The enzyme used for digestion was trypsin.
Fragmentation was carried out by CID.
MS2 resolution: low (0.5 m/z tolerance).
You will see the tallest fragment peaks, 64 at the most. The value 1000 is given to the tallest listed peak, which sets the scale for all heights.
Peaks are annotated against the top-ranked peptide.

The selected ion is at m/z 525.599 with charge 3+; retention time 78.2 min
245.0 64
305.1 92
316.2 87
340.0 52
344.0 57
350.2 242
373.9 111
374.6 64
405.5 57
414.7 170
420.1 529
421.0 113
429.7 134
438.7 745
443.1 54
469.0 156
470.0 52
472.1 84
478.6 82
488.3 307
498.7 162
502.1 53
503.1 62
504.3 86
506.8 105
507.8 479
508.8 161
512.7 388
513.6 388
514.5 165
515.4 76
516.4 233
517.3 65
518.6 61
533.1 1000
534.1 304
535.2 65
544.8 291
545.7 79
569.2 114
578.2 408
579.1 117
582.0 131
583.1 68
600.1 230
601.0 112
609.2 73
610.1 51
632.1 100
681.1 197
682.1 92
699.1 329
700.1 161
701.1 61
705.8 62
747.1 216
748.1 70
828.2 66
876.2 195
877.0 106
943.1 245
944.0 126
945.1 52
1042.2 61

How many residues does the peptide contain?
A total of 14 residues.

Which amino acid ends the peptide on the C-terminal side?
K (lysine).

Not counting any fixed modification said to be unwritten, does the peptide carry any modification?
No, there is none to report.

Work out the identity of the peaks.
420.1 y4, 533.1 y5, 632.1 y6, 747.1 y7, 373.9 y7²⁺, 876.2 y8, 438.7 y8²⁺, 488.3 y9²⁺, 544.8 y10²⁺, 609.2 y11²⁺, 245.0 b2, 600.1 b5, 699.1 b6, 828.2 b7, 414.7 b7²⁺, 943.1 b8, 472.1 b8²⁺, 1042.2 b9, 578.2 b10²⁺, 429.7 y8-H2O²⁺, 340.0 b3-H2O, 469.0 b4-H2O, 582.0 b5-H2O, 681.1 b6-H2O, 405.5 b7-H2O²⁺, 512.7 b9-H2O²⁺, 569.2 b10-H2O²⁺, 705.8 b13-H2O²⁺, 421.0 y4+i, 470.0 b4-H2O+i, 534.1 y5+i, 601.0 b5+i, 682.1 b6-H2O+i, 700.1 b6+i, 748.1 y7+i, 877.0 y8+i, 944.0 b8+i

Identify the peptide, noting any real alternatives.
{"EDLELVEDVLDSAK": "99%"}

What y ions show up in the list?
y4, y5, y6, y7, y8, y9, y10 and y11.